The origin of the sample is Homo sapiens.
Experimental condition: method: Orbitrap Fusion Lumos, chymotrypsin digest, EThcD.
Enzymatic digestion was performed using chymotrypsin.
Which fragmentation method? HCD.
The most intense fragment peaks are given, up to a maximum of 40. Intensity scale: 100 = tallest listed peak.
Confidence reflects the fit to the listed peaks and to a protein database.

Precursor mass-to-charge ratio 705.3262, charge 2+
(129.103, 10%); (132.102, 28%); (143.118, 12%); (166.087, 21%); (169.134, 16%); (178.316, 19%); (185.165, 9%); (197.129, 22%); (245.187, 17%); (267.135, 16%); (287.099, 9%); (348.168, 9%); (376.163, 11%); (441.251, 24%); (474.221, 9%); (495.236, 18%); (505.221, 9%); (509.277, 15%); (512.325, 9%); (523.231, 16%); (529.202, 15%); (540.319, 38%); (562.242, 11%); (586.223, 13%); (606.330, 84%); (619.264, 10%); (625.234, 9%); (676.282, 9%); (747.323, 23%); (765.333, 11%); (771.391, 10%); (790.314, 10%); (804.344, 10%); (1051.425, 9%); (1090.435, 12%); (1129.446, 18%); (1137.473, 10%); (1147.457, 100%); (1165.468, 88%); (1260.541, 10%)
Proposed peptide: GGFGGFGGGAGGGDGGIL (confidence 0.90)
Molecular formula: C61H88N18O21
Mass error: +0.5 ppm
Matched intensity: 53%
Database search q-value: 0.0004
Source protein: Keratin, type I cytoskeletal 9 (KRT9, P35527)
Protein positions: 132-149
Protein's organism: Homo sapiens
Residues the ladder does not order: G1-G5, G7-A10, G11-D14
Marked peaks: 132.102 is y1, 245.187 is y2, 287.099 is int GGGD, 348.168 is a5, 376.163 is b5, 495.236 is a6, 505.221 is b6-H2O, 523.231 is b6, 562.242 is b7-H2O, 619.264 is b8-H2O, 676.282 is b9-H2O, 747.323 is b10-H2O, 765.333 is b10, 804.344 is b11-H2O, 1051.425 is b14, 1090.435 is b15-H2O, 1137.473 is a16, 1147.457 is b16-H2O, 1165.468 is b16, 1260.541 is b17-H2O